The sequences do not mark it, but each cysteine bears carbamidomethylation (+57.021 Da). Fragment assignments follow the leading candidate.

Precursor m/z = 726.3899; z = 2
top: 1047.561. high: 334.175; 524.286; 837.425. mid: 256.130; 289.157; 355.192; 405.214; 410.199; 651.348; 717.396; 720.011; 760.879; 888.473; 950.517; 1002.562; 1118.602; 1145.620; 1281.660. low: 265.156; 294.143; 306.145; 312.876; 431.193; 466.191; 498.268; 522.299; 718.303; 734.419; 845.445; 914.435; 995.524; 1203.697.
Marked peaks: b3+ 334.175 | b4+ 405.214 | y4+ 522.299 | y8++ 524.286 | y5+ 651.348 | y6+ 837.425 | y7+ 950.517 | y8+ 1047.561 | y9+ 1118.602 | y10+ 1281.660
Peptide call: AVYAPIWEAYLR [99%]
Mods: none | Precursor error: +3.0 ppm | Explained intensity: 69% | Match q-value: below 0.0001 | From protein: Uncharacterized protein (MXAN_3953, Q1D5E0) | Protein positions: 690-701 | Observed mass: 1450.765 Da

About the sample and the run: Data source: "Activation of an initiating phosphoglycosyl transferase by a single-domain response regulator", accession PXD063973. The origin of the sample is Myxococcus xanthus DK 1622. Protease used: trypsin. The mass spectrometer used was Orbitrap Exploris 480, with HCD as the fragmentation method.